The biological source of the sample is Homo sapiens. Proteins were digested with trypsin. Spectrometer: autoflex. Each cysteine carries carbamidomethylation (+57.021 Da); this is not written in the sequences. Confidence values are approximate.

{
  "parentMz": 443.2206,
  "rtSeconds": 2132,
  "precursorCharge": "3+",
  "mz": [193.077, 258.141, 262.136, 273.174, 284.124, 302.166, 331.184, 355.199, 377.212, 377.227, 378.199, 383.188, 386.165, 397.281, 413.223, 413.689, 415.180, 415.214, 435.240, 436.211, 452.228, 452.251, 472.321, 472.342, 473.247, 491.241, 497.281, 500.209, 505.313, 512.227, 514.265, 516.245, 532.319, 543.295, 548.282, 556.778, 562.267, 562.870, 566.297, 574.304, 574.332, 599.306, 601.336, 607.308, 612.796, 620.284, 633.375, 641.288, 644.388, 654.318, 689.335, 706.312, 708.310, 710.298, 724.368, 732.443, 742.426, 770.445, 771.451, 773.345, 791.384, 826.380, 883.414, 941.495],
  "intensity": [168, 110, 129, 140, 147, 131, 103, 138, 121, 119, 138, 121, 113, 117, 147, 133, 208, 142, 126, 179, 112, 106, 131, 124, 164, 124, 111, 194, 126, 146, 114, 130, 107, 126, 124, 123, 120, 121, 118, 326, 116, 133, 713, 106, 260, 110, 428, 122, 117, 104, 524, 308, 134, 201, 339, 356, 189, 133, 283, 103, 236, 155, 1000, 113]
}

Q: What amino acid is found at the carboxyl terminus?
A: R, that is, arginine.

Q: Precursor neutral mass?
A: Taking the proton mass 1.00728 off the m/z and then multiplying by 3 gives 1326.640 Da.

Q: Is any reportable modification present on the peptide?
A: No.

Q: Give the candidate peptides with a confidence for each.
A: MTLVGHDNWVR
Confidence in the match: near certain

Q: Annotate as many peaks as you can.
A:
m/z 574.30: y(4)
m/z 689.34: y(5)
m/z 826.38: y(6)
m/z 883.41: y(7)
m/z 548.28: y(9)^2

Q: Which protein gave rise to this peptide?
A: Platelet-activating factor acetylhydrolase IB subunit beta (PAFAH1B1, P43034), residues 332 to 342.

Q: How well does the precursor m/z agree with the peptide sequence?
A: The expected m/z is 443.2240, making the error -7.8 ppm.